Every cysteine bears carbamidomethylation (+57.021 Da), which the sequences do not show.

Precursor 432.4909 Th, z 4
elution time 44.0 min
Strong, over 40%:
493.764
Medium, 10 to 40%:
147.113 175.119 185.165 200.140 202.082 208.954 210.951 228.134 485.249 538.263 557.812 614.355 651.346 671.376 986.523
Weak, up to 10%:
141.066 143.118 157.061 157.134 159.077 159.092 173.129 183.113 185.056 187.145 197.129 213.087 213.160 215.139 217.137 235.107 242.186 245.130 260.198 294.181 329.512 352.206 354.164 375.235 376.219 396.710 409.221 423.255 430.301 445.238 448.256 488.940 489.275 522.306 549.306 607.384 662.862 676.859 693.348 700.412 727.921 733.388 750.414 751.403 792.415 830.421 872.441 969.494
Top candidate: ASNLNLKPGECLRVR
Chance of being right: 99%
Modified residues: only the fixed ones | Chemical formula: C72H127N25O22S | Error: +2.1 ppm | Bond coverage: 10 of 14 | Termini: one end was not made by the enzyme | Residues whose order the peaks leave open: A1-S2, C11-V14
Assigned peaks: {"141.066": "b2-H2O", "159.077": "b2", "175.119": "y1", "200.140": "int(NL-CO)", "202.082": "int(SN)", "228.134": "int(NL)", "242.186": "int(LK)", "329.512": "y8^3", "352.206": "y5^2", "445.238": "y7^2", "448.256": "b9^2", "493.764": "y8^2", "557.812": "y9^2", "614.355": "y10^2", "662.862": "y11-NH3^2", "671.376": "y11^2", "727.921": "y12^2", "872.441": "y7-NH3", "969.494": "y8-NH3", "986.523": "y8"}

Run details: The sample derives from Equus caballus. The proteins were cleaved with trypsin. The data were collected using HCD fragmentation.